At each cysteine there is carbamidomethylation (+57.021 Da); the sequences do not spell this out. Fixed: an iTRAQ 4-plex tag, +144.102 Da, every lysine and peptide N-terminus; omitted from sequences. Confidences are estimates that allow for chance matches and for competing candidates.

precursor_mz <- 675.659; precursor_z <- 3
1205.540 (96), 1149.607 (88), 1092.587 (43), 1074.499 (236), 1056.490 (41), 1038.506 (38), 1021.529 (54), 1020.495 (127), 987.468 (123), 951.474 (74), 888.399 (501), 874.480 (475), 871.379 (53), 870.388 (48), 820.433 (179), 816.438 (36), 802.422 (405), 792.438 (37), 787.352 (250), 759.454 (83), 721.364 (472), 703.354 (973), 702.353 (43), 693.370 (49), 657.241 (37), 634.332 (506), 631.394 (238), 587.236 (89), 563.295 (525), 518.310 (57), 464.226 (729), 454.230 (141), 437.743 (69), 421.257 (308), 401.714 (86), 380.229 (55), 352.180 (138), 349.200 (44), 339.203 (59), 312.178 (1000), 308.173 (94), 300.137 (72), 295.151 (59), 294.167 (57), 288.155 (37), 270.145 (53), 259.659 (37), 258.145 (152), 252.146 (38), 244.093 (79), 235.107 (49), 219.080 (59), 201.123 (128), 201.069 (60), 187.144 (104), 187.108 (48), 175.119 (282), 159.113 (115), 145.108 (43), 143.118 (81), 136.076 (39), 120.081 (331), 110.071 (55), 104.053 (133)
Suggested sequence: GFDVASVMSVTLSCDHR
Probability correct: 99%
Theoretical neutral mass: 2023.9577 Da | Intensity explained: 76% | Cleavages seen: 13 of 16 | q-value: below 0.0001 | Species: Mus musculus | Residues whose order the peaks leave open: G1-F2, L12-S13, C14-D15
Fragment matches: 104.053 (Imm-M); 110.071 (Imm-H); 120.081 (Imm-F); 145.108 (intact tag); 159.113 (SV-CO internal); 175.119 (y(1)); 187.108 (SV internal); 201.069 (MS-H2O internal); 201.123 (VT internal); 219.080 (MS internal); 258.145 (VAS internal); 270.145 (SVT-H2O internal); 288.155 (SVT internal); 294.167 (y(2)-H2O); 295.151 (y(2)-NH3); 312.178 (y(2)); 349.200 (b(2)); 464.226 (b(3)); 563.295 (b(4)); 587.236 (y(4)); 634.332 (b(5)); 657.241 (y(5)-NH3); 693.370 (a(6)); 703.354 (b(6)-H2O); 721.364 (b(6)); 787.352 (y(6)); 792.438 (a(7)); 802.422 (b(7)-H2O); 820.433 (b(7)); 870.388 (y(7)-H2O); 871.379 (y(7)-NH3); 888.399 (y(7)); 951.474 (b(8)); 987.468 (y(8)); 1020.495 (b(9)-H2O); 1038.506 (b(9)); 1056.490 (y(9)-H2O); 1074.499 (y(9)); 1205.540 (y(10))

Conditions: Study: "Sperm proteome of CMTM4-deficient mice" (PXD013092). In terms of species, the sample is from Mus musculus. Conditions of this sample: material: sperm; itraq mix: Cmtm4 knockout and wild type. Cleavage enzyme: trypsin. Instrument of acquisition: Q Exactive.